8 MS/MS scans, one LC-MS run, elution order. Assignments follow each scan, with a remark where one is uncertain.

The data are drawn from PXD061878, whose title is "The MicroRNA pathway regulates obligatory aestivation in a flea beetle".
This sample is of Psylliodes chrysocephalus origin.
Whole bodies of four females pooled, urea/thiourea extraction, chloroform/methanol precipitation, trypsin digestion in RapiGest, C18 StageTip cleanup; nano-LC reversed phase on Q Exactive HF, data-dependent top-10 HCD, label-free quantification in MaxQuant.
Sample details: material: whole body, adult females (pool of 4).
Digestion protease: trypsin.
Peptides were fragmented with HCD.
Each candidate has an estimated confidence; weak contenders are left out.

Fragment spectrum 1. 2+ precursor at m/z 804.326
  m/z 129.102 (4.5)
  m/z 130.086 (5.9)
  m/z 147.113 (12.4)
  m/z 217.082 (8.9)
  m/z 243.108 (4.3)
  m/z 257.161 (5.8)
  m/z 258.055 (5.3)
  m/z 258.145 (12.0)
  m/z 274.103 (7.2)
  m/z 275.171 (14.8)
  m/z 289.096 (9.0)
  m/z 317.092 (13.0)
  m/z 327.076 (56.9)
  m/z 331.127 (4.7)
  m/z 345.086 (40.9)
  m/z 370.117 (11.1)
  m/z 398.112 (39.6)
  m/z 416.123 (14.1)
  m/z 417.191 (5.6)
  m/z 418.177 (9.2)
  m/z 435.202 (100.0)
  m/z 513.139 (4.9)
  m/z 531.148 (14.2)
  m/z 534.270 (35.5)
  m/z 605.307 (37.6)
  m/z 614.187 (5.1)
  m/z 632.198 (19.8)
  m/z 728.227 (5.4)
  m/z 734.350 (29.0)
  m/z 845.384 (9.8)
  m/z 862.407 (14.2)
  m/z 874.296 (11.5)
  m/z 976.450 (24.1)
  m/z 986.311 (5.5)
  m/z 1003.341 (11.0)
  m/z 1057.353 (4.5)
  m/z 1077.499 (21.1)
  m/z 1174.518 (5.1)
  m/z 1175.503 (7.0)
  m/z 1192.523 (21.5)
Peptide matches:
1. C[Pyro-carbamidomethyl]GGSADTNQEAVC[Carbamidomethyl]QK - 0.70
Observed mass: 1606.637 Da
Peak annotations:
  m/z 129.102 (4.5) (y1-H2O)
  m/z 130.086 (5.9) (y1-NH3)
  m/z 147.113 (12.4) (y1)
  m/z 217.082 (8.9) (internal DT)
  m/z 243.108 (4.3) (internal NQ)
  m/z 257.161 (5.8) (y2-H2O)
  m/z 258.055 (5.3) (b3)
  m/z 258.145 (12.0) (y2-NH3)
  m/z 274.103 (7.2) (internal SAD)
  m/z 275.171 (14.8) (y2)
  m/z 289.096 (9.0) (internal C[Carbamidomethyl]Q)
  m/z 317.092 (13.0) (a4)
  m/z 327.076 (56.9) (b4-H2O)
  m/z 331.127 (4.7) (internal DTN)
  m/z 345.086 (40.9) (b4)
  m/z 370.117 (11.1) (none)
  m/z 398.112 (39.6) (b5-H2O)
  m/z 416.123 (14.1) (b5)
  m/z 417.191 (5.6) (y3-H2O)
  m/z 418.177 (9.2) (y3-NH3)
  m/z 435.202 (100.0) (y3)
  m/z 513.139 (4.9) (b6-H2O)
  m/z 531.148 (14.2) (b6)
  m/z 534.270 (35.5) (y4)
  m/z 605.307 (37.6) (y5)
  m/z 614.187 (5.1) (b7-H2O)
  m/z 632.198 (19.8) (b7)
  m/z 728.227 (5.4) (b8-H2O)
  m/z 734.350 (29.0) (y6)
  m/z 845.384 (9.8) (y7-NH3)
  m/z 862.407 (14.2) (y7)
  m/z 874.296 (11.5) (b9)
  m/z 976.450 (24.1) (y8)
  m/z 986.311 (5.5) (b10-NH3)
  m/z 1003.341 (11.0) (b10)
  m/z 1057.353 (4.5) (b11-NH3)
  m/z 1077.499 (21.1) (y9)
  m/z 1174.518 (5.1) (y10-H2O)
  m/z 1175.503 (7.0) (y10-NH3)
  m/z 1192.523 (21.5) (y10)

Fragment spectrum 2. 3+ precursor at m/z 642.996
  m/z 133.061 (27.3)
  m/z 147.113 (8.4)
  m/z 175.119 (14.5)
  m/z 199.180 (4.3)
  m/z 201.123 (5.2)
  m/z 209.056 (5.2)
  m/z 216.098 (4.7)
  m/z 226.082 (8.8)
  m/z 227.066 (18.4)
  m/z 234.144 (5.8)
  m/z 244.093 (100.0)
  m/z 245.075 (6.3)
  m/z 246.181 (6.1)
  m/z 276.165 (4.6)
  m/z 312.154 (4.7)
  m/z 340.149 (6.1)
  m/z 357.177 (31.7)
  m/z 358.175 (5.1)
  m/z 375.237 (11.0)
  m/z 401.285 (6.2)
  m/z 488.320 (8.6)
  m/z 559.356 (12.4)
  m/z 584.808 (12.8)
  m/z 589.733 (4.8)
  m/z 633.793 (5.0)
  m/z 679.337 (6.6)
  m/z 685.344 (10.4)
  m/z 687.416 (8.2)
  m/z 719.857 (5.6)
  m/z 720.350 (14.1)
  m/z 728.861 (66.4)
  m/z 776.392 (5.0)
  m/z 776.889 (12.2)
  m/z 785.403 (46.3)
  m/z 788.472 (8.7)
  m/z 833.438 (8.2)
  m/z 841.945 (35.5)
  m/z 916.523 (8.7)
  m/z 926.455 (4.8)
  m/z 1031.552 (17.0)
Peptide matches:
1. DQLISSNHDQTQAIVTR picked at isotope +1 - 0.99
PTMs: none | Monoisotopic mass: 1924.9603 Da | Backbone bonds with an ion: 13 of 16 | Source protein: Spectrin alpha chain (PSYICH_LOCUS6512, A0A9P0G8J2) | Observed mass: 1925.966 Da (M+1 peak)
Peak annotations:
  m/z 133.061 (27.3) (none)
  m/z 147.113 (8.4) (none)
  m/z 175.119 (14.5) (y1)
  m/z 199.180 (4.3) (none)
  m/z 201.123 (5.2) (internal IS)
  m/z 209.056 (5.2) (none)
  m/z 216.098 (4.7) (a2)
  m/z 226.082 (8.8) (b2-H2O)
  m/z 227.066 (18.4) (b2-NH3)
  m/z 234.144 (5.8) (none)
  m/z 244.093 (100.0) (b2)
  m/z 245.075 (6.3) (none)
  m/z 246.181 (6.1) (none)
  m/z 276.165 (4.6) (y2)
  m/z 312.154 (4.7) (none)
  m/z 340.149 (6.1) (b3-NH3)
  m/z 357.177 (31.7) (b3)
  m/z 358.175 (5.1) (internal QTQ)
  m/z 375.237 (11.0) (y3)
  m/z 401.285 (6.2) (none)
  m/z 488.320 (8.6) (y4)
  m/z 559.356 (12.4) (y5)
  m/z 584.808 (12.8) (y10^2+)
  m/z 589.733 (4.8) (none)
  m/z 633.793 (5.0) (none)
  m/z 679.337 (6.6) (none)
  m/z 685.344 (10.4) (y12^2+)
  m/z 687.416 (8.2) (y6)
  m/z 719.857 (5.6) (y13-H2O^2+)
  m/z 720.350 (14.1) (y13-NH3^2+)
  m/z 728.861 (66.4) (y13^2+)
  m/z 776.392 (5.0) (y14-H2O^2+)
  m/z 776.889 (12.2) (y14-NH3^2+)
  m/z 785.403 (46.3) (y14^2+)
  m/z 788.472 (8.7) (none)
  m/z 833.438 (8.2) (y15-NH3^2+)
  m/z 841.945 (35.5) (y15^2+)
  m/z 916.523 (8.7) (y8)
  m/z 926.455 (4.8) (none)
  m/z 1031.552 (17.0) (y9)

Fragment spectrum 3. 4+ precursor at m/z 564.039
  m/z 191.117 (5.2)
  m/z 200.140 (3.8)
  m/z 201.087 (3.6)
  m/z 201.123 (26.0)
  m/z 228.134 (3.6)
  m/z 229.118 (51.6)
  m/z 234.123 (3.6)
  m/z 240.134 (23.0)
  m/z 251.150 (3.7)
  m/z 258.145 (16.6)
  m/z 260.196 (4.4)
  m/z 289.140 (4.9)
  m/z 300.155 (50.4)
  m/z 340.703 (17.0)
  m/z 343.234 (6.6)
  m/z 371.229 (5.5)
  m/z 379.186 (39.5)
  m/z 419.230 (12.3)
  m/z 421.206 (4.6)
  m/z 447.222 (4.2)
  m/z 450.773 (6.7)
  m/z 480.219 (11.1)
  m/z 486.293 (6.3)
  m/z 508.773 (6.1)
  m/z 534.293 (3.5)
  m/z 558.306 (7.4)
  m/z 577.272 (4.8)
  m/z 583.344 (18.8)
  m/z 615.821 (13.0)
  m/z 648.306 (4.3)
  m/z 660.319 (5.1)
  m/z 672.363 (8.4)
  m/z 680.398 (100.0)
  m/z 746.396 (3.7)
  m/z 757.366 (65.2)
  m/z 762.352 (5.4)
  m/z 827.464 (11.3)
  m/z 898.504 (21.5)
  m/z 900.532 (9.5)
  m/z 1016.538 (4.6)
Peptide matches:
1. LHGGDPANFLDVGGGVKEDQVK picked at isotope +1 - 0.90
PTMs: none | Monoisotopic mass: 2251.1233 Da | Backbone bonds with an ion: 10 of 21 | Source protein: Succinate--CoA ligase [GDP-forming] subunit beta, mitochondrial (PSYICH_LOCUS4622, A0A9P0CNI8) | Observed mass: 2252.127 Da (M+1 peak)
Peak annotations:
  m/z 191.117 (5.2) (none)
  m/z 200.140 (3.8) (none)
  m/z 201.087 (3.6) (none)
  m/z 201.123 (26.0) (none)
  m/z 228.134 (3.6) (none)
  m/z 229.118 (51.6) (none)
  m/z 234.123 (3.6) (none)
  m/z 240.134 (23.0) (none)
  m/z 251.150 (3.7) (b2)
  m/z 258.145 (16.6) (none)
  m/z 260.196 (4.4) (none)
  m/z 289.140 (4.9) (b6^2+)
  m/z 300.155 (50.4) (none)
  m/z 340.703 (17.0) (none)
  m/z 343.234 (6.6) (none)
  m/z 371.229 (5.5) (none)
  m/z 379.186 (39.5) (none)
  m/z 419.230 (12.3) (none)
  m/z 421.206 (4.6) (none)
  m/z 447.222 (4.2) (none)
  m/z 450.773 (6.7) (none)
  m/z 480.219 (11.1) (b5)
  m/z 486.293 (6.3) (none)
  m/z 508.773 (6.1) (y10^2+)
  m/z 534.293 (3.5) (none)
  m/z 558.306 (7.4) (y11^2+)
  m/z 577.272 (4.8) (b6)
  m/z 583.344 (18.8) (none)
  m/z 615.821 (13.0) (y12^2+)
  m/z 648.306 (4.3) (b7)
  m/z 660.319 (5.1) (none)
  m/z 672.363 (8.4) (y13^2+)
  m/z 680.398 (100.0) (none)
  m/z 746.396 (3.7) (y6)
  m/z 757.366 (65.2) (none)
  m/z 762.352 (5.4) (b8)
  m/z 827.464 (11.3) (y7-H2O)
  m/z 898.504 (21.5) (none)
  m/z 900.532 (9.5) (none)
  m/z 1016.538 (4.6) (y10)

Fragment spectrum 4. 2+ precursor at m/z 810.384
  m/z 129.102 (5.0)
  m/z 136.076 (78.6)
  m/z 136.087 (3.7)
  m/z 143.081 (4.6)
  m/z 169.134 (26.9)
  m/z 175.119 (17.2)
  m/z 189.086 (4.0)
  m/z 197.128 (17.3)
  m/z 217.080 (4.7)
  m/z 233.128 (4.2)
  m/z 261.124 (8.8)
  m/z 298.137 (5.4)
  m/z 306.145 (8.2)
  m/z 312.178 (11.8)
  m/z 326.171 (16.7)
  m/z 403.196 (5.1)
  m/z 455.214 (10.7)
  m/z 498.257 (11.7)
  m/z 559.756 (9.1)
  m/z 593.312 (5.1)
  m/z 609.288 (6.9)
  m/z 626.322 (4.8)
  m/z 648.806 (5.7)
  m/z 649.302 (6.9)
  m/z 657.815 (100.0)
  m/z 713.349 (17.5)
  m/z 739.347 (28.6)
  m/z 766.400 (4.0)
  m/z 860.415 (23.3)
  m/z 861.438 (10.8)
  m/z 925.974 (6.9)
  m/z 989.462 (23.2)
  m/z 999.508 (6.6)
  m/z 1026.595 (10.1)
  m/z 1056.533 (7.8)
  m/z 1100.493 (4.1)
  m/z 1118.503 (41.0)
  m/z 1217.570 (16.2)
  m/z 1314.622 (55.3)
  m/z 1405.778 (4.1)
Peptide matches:
1. AAYPVEEFSQWHR - 0.99
PTMs: none | Monoisotopic mass: 1618.7528 Da | Backbone bonds with an ion: 11 of 12 | Source protein: Uncharacterized protein (PSYICH_LOCUS1702, A0A9P0CBI3) | Observed mass: 1618.753 Da
Peak annotations:
  m/z 129.102 (5.0) (none)
  m/z 136.076 (78.6) (Imm-Y)
  m/z 136.087 (3.7) (none)
  m/z 143.081 (4.6) (b2)
  m/z 169.134 (26.9) (internal PV-CO)
  m/z 175.119 (17.2) (y1)
  m/z 189.086 (4.0) (none)
  m/z 197.128 (17.3) (internal PV)
  m/z 217.080 (4.7) (none)
  m/z 233.128 (4.2) (internal YP-CO)
  m/z 261.124 (8.8) (internal YP)
  m/z 298.137 (5.4) (none)
  m/z 306.145 (8.2) (b3)
  m/z 312.178 (11.8) (y2)
  m/z 326.171 (16.7) (internal PVE)
  m/z 403.196 (5.1) (b4)
  m/z 455.214 (10.7) (internal PVEE)
  m/z 498.257 (11.7) (y3)
  m/z 559.756 (9.1) (y8^2+)
  m/z 593.312 (5.1) (none)
  m/z 609.288 (6.9) (y9^2+)
  m/z 626.322 (4.8) (y4)
  m/z 648.806 (5.7) (y10-H2O^2+)
  m/z 649.302 (6.9) (y10-NH3^2+)
  m/z 657.815 (100.0) (y10^2+)
  m/z 713.349 (17.5) (y5)
  m/z 739.347 (28.6) (y11^2+)
  m/z 766.400 (4.0) (none)
  m/z 860.415 (23.3) (y6)
  m/z 861.438 (10.8) (none)
  m/z 925.974 (6.9) (none)
  m/z 989.462 (23.2) (y7)
  m/z 999.508 (6.6) (none)
  m/z 1026.595 (10.1) (none)
  m/z 1056.533 (7.8) (none)
  m/z 1100.493 (4.1) (y8-H2O)
  m/z 1118.503 (41.0) (y8)
  m/z 1217.570 (16.2) (y9)
  m/z 1314.622 (55.3) (y10)
  m/z 1405.778 (4.1) (none)

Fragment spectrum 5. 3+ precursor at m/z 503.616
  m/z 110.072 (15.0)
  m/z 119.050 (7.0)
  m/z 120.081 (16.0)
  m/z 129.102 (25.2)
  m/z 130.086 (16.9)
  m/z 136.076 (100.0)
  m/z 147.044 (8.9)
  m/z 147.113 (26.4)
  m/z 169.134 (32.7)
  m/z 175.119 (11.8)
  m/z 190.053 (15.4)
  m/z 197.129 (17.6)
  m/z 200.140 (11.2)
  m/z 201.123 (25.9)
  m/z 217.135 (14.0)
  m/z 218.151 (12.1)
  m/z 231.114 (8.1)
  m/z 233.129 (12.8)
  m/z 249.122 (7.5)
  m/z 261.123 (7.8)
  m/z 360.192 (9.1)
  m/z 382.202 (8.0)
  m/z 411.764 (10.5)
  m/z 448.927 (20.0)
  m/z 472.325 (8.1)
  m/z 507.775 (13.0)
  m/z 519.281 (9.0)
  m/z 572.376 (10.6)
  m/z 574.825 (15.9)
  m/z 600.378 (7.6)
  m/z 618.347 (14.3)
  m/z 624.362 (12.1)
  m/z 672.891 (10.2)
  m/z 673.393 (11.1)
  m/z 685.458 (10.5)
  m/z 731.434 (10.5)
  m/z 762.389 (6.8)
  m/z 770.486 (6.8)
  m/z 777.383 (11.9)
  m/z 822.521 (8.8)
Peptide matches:
1. YPVYYHLIQIAK picked at isotope +1 - 0.99
PTMs: none | Monoisotopic mass: 1506.8235 Da | Backbone bonds with an ion: 8 of 11 | Source protein: Eukaryotic translation initiation factor 3 subunit M (PSYICH_LOCUS14216, A0A9P0DCH6) | Observed mass: 1507.826 Da (M+1 peak)
Peak annotations:
  m/z 110.072 (15.0) (Imm-H)
  m/z 119.050 (7.0) (none)
  m/z 120.081 (16.0) (none)
  m/z 129.102 (25.2) (y1-H2O)
  m/z 130.086 (16.9) (y1-NH3)
  m/z 136.076 (100.0) (Imm-Y)
  m/z 147.044 (8.9) (none)
  m/z 147.113 (26.4) (y1)
  m/z 169.134 (32.7) (internal PV-CO)
  m/z 175.119 (11.8) (none)
  m/z 190.053 (15.4) (none)
  m/z 197.129 (17.6) (internal PV)
  m/z 200.140 (11.2) (y2-H2O)
  m/z 201.123 (25.9) (y2-NH3)
  m/z 217.135 (14.0) (none)
  m/z 218.151 (12.1) (y2)
  m/z 231.114 (8.1) (none)
  m/z 233.129 (12.8) (a2)
  m/z 249.122 (7.5) (none)
  m/z 261.123 (7.8) (b2)
  m/z 360.192 (9.1) (b3)
  m/z 382.202 (8.0) (none)
  m/z 411.764 (10.5) (y7^2+)
  m/z 448.927 (20.0) (y11^3+)
  m/z 472.325 (8.1) (none)
  m/z 507.775 (13.0) (none)
  m/z 519.281 (9.0) (none)
  m/z 572.376 (10.6) (y5)
  m/z 574.825 (15.9) (y9^2+)
  m/z 600.378 (7.6) (none)
  m/z 618.347 (14.3) (none)
  m/z 624.362 (12.1) (y10^2+)
  m/z 672.891 (10.2) (y11^2+)
  m/z 673.393 (11.1) (y11^2+ isotope)
  m/z 685.458 (10.5) (y6)
  m/z 731.434 (10.5) (none)
  m/z 762.389 (6.8) (none)
  m/z 770.486 (6.8) (none)
  m/z 777.383 (11.9) (none)
  m/z 822.521 (8.8) (y7)

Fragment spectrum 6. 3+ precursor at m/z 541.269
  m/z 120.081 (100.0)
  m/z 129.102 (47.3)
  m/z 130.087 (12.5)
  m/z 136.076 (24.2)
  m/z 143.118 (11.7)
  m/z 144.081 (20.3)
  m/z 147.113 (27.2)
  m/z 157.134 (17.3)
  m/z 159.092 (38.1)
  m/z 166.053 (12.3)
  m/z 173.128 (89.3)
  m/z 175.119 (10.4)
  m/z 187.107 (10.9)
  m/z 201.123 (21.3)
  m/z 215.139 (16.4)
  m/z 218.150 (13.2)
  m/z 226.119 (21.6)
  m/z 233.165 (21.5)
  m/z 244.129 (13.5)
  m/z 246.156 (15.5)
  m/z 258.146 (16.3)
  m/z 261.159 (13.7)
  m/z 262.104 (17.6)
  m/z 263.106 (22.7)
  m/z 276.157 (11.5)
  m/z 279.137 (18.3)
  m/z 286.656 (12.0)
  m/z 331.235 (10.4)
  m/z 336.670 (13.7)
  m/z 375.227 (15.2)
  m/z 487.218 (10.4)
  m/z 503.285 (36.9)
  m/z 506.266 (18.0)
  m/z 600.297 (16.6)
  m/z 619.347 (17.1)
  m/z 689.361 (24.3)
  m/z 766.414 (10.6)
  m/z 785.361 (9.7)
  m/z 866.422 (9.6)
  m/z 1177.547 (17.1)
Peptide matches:
1. SIDKPDEFWGDIAK picked at isotope +1 - 0.99
PTMs: none | Monoisotopic mass: 1619.7831 Da | Backbone bonds with an ion: 8 of 13 | Source protein: Acetyl-coenzyme A synthetase (PSYICH_LOCUS9216, A0A9P0D102) | Observed mass: 1620.785 Da (M+1 peak)
Peak annotations:
  m/z 120.081 (100.0) (Imm-F)
  m/z 129.102 (47.3) (y1-H2O)
  m/z 130.087 (12.5) (y1-NH3)
  m/z 136.076 (24.2) (none)
  m/z 143.118 (11.7) (none)
  m/z 144.081 (20.3) (none)
  m/z 147.113 (27.2) (y1)
  m/z 157.134 (17.3) (none)
  m/z 159.092 (38.1) (Imm-W)
  m/z 166.053 (12.3) (none)
  m/z 173.128 (89.3) (a2)
  m/z 175.119 (10.4) (none)
  m/z 187.107 (10.9) (none)
  m/z 201.123 (21.3) (b2)
  m/z 215.139 (16.4) (none)
  m/z 218.150 (13.2) (y2)
  m/z 226.119 (21.6) (none)
  m/z 233.165 (21.5) (none)
  m/z 244.129 (13.5) (internal DK)
  m/z 246.156 (15.5) (none)
  m/z 258.146 (16.3) (none)
  m/z 261.159 (13.7) (none)
  m/z 262.104 (17.6) (none)
  m/z 263.106 (22.7) (none)
  m/z 276.157 (11.5) (none)
  m/z 279.137 (18.3) (none)
  m/z 286.656 (12.0) (none)
  m/z 331.235 (10.4) (y3)
  m/z 336.670 (13.7) (y6-NH3^2+)
  m/z 375.227 (15.2) (none)
  m/z 487.218 (10.4) (none)
  m/z 503.285 (36.9) (y5)
  m/z 506.266 (18.0) (none)
  m/z 600.297 (16.6) (none)
  m/z 619.347 (17.1) (none)
  m/z 689.361 (24.3) (y6)
  m/z 766.414 (10.6) (none)
  m/z 785.361 (9.7) (b7)
  m/z 866.422 (9.6) (none)
  m/z 1177.547 (17.1) (y10)

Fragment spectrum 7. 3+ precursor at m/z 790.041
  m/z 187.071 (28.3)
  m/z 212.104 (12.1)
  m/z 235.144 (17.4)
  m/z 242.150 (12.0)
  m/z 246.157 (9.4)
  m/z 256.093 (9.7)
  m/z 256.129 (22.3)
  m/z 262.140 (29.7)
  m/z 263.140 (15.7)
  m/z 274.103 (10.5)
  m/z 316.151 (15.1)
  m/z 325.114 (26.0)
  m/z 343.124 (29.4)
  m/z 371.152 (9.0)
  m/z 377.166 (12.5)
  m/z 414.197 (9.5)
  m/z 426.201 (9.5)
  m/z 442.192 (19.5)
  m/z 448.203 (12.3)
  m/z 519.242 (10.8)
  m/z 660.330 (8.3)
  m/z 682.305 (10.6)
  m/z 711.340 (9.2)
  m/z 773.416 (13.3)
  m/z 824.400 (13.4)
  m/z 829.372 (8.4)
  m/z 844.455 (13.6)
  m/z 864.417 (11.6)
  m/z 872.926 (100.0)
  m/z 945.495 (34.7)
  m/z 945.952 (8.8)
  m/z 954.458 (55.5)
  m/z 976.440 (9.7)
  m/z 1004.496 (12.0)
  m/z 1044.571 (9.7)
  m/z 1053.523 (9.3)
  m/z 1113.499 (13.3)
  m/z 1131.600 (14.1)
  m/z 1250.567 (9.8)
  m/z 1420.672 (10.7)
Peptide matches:
1. ADSSVYPNLGLHHFFYAADDK picked at isotope +1 - 0.99
PTMs: none | Monoisotopic mass: 2366.0968 Da | Backbone bonds with an ion: 15 of 20 | Source protein: Glucose-methanol-choline oxidoreductase N-terminal domain-containing protein (PSYICH_LOCUS9199, A0A9P0CQW4) | Observed mass: 2367.101 Da (M+1 peak)
Peak annotations:
  m/z 187.071 (28.3) (b2)
  m/z 212.104 (12.1) (internal PN)
  m/z 235.144 (17.4) (internal VY-CO)
  m/z 242.150 (12.0) (none)
  m/z 246.157 (9.4) (none)
  m/z 256.093 (9.7) (b3-H2O)
  m/z 256.129 (22.3) (none)
  m/z 262.140 (29.7) (y2)
  m/z 263.140 (15.7) (internal VY)
  m/z 274.103 (10.5) (b3)
  m/z 316.151 (15.1) (none)
  m/z 325.114 (26.0) (none)
  m/z 343.124 (29.4) (b4-H2O)
  m/z 371.152 (9.0) (none)
  m/z 377.166 (12.5) (y3)
  m/z 414.197 (9.5) (none)
  m/z 426.201 (9.5) (none)
  m/z 442.192 (19.5) (b5-H2O)
  m/z 448.203 (12.3) (y4)
  m/z 519.242 (10.8) (y5)
  m/z 660.330 (8.3) (none)
  m/z 682.305 (10.6) (y6)
  m/z 711.340 (9.2) (none)
  m/z 773.416 (13.3) (none)
  m/z 824.400 (13.4) (y14^2+)
  m/z 829.372 (8.4) (y7)
  m/z 844.455 (13.6) (none)
  m/z 864.417 (11.6) (y15-NH3^2+)
  m/z 872.926 (100.0) (y15^2+)
  m/z 945.495 (34.7) (none)
  m/z 945.952 (8.8) (y16-NH3^2+)
  m/z 954.458 (55.5) (y16^2+)
  m/z 976.440 (9.7) (y8)
  m/z 1004.496 (12.0) (none)
  m/z 1044.571 (9.7) (none)
  m/z 1053.523 (9.3) (none)
  m/z 1113.499 (13.3) (y9)
  m/z 1131.600 (14.1) (none)
  m/z 1250.567 (9.8) (y10)
  m/z 1420.672 (10.7) (y12)

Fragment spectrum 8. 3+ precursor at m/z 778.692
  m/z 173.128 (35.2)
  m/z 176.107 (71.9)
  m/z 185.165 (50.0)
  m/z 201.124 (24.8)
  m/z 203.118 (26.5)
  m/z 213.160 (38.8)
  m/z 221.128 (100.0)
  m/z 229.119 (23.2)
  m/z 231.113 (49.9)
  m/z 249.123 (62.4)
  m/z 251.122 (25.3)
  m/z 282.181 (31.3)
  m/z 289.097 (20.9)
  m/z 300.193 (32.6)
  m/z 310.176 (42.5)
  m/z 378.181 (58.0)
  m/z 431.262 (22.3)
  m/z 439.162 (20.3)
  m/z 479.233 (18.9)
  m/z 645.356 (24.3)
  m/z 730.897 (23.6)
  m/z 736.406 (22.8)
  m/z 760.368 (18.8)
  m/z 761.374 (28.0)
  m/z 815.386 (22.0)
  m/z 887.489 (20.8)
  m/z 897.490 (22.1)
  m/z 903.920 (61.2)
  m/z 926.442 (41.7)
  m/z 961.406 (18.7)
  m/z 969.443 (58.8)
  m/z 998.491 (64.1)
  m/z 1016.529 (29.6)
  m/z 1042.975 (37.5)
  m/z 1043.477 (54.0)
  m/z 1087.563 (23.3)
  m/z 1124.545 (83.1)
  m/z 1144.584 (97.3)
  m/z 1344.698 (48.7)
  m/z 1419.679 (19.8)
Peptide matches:
1. FTFMC[Carbamidomethyl]QVTGHPTPTMTWYK picked at isotope +1 - 0.90
PTMs: carbamidomethylation on C5 | Monoisotopic mass: 2332.0479 Da | Backbone bonds with an ion: 7 of 18 | Source protein: Ig-like domain-containing protein (PSYICH_LOCUS13317, A0A9P0D3B4) | Observed mass: 2333.054 Da (M+1 peak)
Peak annotations:
  m/z 173.128 (35.2) (internal VT-CO)
  m/z 176.107 (71.9) (none)
  m/z 185.165 (50.0) (none)
  m/z 201.124 (24.8) (internal VT)
  m/z 203.118 (26.5) (none)
  m/z 213.160 (38.8) (none)
  m/z 221.128 (100.0) (a2)
  m/z 229.119 (23.2) (none)
  m/z 231.113 (49.9) (b2-H2O)
  m/z 249.123 (62.4) (b2)
  m/z 251.122 (25.3) (none)
  m/z 282.181 (31.3) (none)
  m/z 289.097 (20.9) (internal C[Carbamidomethyl]Q)
  m/z 300.193 (32.6) (none)
  m/z 310.176 (42.5) (y2)
  m/z 378.181 (58.0) (b3-H2O)
  m/z 431.262 (22.3) (none)
  m/z 439.162 (20.3) (none)
  m/z 479.233 (18.9) (y3-NH3)
  m/z 645.356 (24.3) (none)
  m/z 730.897 (23.6) (none)
  m/z 736.406 (22.8) (none)
  m/z 760.368 (18.8) (none)
  m/z 761.374 (28.0) (none)
  m/z 815.386 (22.0) (y14-NH3^2+)
  m/z 887.489 (20.8) (none)
  m/z 897.490 (22.1) (none)
  m/z 903.920 (61.2) (y15^2+)
  m/z 926.442 (41.7) (y7)
  m/z 961.406 (18.7) (none)
  m/z 969.443 (58.8) (y16^2+)
  m/z 998.491 (64.1) (none)
  m/z 1016.529 (29.6) (none)
  m/z 1042.975 (37.5) (y17^2+)
  m/z 1043.477 (54.0) (y17^2+ isotope)
  m/z 1087.563 (23.3) (none)
  m/z 1124.545 (83.1) (y9)
  m/z 1144.584 (97.3) (none)
  m/z 1344.698 (48.7) (none)
  m/z 1419.679 (19.8) (y12)